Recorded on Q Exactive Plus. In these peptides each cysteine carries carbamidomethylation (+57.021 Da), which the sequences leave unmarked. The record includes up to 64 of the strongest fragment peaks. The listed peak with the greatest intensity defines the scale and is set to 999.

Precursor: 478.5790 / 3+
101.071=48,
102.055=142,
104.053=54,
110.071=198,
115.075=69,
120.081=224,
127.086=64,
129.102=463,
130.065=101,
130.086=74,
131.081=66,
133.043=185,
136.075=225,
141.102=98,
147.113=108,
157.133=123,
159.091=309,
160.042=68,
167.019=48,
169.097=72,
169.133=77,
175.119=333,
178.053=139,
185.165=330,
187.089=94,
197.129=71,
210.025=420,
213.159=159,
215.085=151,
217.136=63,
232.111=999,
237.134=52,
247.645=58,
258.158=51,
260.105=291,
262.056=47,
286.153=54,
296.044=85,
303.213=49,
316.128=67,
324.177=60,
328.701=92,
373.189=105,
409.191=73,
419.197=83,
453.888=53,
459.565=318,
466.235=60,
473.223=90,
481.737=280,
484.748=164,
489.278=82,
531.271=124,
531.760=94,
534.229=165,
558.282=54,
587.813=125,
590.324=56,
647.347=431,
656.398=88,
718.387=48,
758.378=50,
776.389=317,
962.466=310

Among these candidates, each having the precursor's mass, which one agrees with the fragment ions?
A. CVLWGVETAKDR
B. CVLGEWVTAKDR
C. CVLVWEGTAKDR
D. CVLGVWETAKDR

The answer is C. Tally of matched b and y ions: 7 for A, 7 for B, 12 for C and 7 for D.

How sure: very strong
Fragment annotation: a2 (232.11); y6 (647.35); y1 (175.12); int. VL-CO (185.17); y7 (776.39); y8 (962.47); immonium W (159.09); b2 (260.11); y8^2 (481.74); a1 (133.04); int. VL (213.16); immonium E (102.06); y10^2 (587.81); y9^2 (531.27); b3 (373.19); y8-NH3^2 (473.22); y4 (489.28); int. WE (316.13); y6^2 (324.18); y5 (590.32); int. VW (286.15); int. VW-CO (258.16); y7-H2O (758.38)